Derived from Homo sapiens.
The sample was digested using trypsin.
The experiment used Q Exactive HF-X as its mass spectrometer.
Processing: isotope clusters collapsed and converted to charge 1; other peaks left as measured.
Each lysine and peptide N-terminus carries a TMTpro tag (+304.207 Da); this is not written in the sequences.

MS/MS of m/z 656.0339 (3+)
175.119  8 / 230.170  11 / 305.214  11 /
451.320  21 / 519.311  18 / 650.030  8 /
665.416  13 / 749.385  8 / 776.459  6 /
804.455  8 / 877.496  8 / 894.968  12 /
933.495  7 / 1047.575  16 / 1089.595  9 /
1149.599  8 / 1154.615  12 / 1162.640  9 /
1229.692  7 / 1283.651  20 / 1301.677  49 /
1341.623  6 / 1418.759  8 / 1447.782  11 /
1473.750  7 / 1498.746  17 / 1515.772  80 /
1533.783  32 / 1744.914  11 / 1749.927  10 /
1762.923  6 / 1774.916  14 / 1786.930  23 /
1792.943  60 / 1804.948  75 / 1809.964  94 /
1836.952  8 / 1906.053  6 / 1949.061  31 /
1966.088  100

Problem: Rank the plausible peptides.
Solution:
1. VDREERPDVDK, very strong, 99%

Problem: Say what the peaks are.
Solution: 451.320: y1, 665.416: y3, 877.496: y5, 1162.640: y7, 1447.782: y9, 519.311: b2, 804.455: b4, 933.495: b5, 1089.595: b6, 1301.677: b8, 1515.772: b10, 1498.746: b10-NH3, 749.385: b10-H2O(2+), 776.459: a4, 650.030: prec-H2O(3+), 1966.088: prec, 305.214: cleaved tag